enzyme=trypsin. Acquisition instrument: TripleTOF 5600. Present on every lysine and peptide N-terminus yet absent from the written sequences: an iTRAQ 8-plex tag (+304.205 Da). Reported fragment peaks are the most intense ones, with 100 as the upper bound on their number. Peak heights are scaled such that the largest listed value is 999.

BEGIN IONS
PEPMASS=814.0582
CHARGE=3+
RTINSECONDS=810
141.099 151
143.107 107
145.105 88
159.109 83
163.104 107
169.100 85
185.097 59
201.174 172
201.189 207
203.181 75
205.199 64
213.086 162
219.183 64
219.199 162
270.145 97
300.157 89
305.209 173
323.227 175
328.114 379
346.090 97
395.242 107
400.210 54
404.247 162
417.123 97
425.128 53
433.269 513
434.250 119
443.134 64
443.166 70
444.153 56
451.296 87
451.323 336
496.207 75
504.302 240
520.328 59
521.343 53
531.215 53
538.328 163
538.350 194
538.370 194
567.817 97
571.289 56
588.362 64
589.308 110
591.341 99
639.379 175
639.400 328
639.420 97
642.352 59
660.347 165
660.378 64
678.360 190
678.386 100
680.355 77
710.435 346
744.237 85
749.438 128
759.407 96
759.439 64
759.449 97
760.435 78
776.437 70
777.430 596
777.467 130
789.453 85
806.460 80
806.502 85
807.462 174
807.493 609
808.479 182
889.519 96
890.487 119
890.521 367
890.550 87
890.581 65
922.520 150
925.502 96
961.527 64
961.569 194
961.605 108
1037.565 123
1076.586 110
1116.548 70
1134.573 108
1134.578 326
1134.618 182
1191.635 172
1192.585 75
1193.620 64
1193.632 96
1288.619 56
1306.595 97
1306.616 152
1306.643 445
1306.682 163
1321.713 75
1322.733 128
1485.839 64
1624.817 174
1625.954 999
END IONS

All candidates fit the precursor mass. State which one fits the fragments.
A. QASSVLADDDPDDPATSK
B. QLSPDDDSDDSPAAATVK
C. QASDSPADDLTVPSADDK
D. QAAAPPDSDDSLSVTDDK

Selected: A, QASSVLADDDPDDPATSK.

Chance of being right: 99%
Fragment ions: {"internal PAT": 270.15, "internal LAD": 300.16, "internal DDP": 328.11, "internal DDD": 346.09, "y5-H2O++": 395.24, "y5++": 404.25, "internal ADDD": 417.12, "b1": 433.27, "y1": 451.32, "internal PDDPA": 496.21, "b2": 504.30, "y2": 538.35, "b3": 591.34, "y3": 639.40, "b4": 678.36, "y4": 710.44, "b5-H2O": 759.44, "b5": 777.43, "y5": 807.49, "b6": 890.52, "y6": 922.52, "b7": 961.57, "b8": 1076.59, "y8": 1134.58, "b9": 1191.64, "b10-H2O": 1288.62, "b10": 1306.64}